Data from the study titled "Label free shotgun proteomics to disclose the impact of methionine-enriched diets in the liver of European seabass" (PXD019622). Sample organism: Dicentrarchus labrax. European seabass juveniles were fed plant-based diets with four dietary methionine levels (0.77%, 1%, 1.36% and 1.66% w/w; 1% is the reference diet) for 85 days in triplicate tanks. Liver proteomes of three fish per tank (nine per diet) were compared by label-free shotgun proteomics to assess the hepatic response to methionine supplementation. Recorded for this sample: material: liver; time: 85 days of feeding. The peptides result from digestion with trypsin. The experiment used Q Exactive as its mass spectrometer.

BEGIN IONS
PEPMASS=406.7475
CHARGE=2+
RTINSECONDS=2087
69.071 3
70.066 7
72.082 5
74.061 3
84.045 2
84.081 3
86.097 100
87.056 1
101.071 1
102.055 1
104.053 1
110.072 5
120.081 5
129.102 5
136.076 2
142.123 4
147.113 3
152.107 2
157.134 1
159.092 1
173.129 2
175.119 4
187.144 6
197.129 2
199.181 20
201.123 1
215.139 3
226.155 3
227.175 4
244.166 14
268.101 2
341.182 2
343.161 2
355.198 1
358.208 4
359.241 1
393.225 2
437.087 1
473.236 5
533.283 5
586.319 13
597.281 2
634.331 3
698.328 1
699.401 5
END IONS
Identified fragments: 147.113 (y1 +K) | 244.166 (y2 +P) | 358.208 (y3 +N) | 586.319 (y5 +DL) | 699.401 (y6 +L) | 227.175 (b2 +IL) | 129.102 (y1-18) | 226.155 (y2-18) | 341.182 (y3-17) | 199.181 (a2) | 343.161 (internal DLN) | 70.066 (imm. P) | 84.081 (imm. K-17) | 86.097 (imm. L/I) | 87.056 (imm. N)
Rank 1: ILDLNPK 90%
Elemental formula: C37H65N9O11; Calculated monoisotopic mass: 811.4804 Da; Backbone bonds with an ion: 5 of 6; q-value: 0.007; Protein's organism: Dicentrarchus labrax